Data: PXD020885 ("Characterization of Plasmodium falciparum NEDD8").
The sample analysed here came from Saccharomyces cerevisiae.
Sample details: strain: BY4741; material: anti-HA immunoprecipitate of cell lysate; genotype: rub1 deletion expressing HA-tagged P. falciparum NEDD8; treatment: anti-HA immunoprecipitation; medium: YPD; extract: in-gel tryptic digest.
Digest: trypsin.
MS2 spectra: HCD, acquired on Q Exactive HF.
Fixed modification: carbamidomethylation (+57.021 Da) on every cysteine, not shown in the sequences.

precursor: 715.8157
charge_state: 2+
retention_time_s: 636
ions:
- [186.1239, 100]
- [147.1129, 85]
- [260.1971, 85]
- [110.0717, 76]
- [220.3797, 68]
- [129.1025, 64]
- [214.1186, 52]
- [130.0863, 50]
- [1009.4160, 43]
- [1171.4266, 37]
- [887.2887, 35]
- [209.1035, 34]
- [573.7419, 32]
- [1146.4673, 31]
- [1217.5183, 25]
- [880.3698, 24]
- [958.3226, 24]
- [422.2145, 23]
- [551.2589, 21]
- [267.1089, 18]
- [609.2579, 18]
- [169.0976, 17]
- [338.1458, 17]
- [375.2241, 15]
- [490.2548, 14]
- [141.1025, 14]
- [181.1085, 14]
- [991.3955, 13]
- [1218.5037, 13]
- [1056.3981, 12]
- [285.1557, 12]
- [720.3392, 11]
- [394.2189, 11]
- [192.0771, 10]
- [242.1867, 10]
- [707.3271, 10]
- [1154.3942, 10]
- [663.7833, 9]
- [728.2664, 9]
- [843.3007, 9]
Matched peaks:
| m/z | ion |
|---|---|
| 147.11 | y1+ |
| 260.20 | y2+ |
| 375.22 | y3+ |
| 490.25 | y4+ |
| 720.34 | y6+ |
| 880.37 | y7+ |
| 1009.42 | y8+ |
| 1146.47 | y9+ |
| 573.74 | y9++ |
| 1217.52 | y10+ |
| 609.26 | y10++ |
| 214.12 | b2+ |
| 285.16 | b3+ |
| 422.21 | b4+ |
| 551.26 | b5+ |
| 1056.40 | b9+ |
| 1171.43 | b10+ |
| 129.10 | y1-H2O+ |
| 130.09 | y1-NH3+ |
| 242.19 | y2-H2O+ |
| 991.40 | y8-H2O+ |
| 1154.39 | b10-NH3+ |
| 186.12 | a2+ |
| 394.22 | a4+ |
| 181.11 | internal-AH-CO |
| 209.10 | internal-AH |
| 267.11 | internal-HE |
| 338.15 | internal-AHE |
| 110.07 | imm. H |
Best match: NVAHECTEDDLK - almost certain
Calculated monoisotopic mass: 1429.6144 Da
Intensity explained: 81%
Cleavages seen: 9 of 11
Protein's organism: Saccharomyces cerevisiae
Precursor neutral mass: 1429.617 Da
Specificity: one end was not made by the enzyme
Order not fixed by the main ion series: N1-V2, T7-E8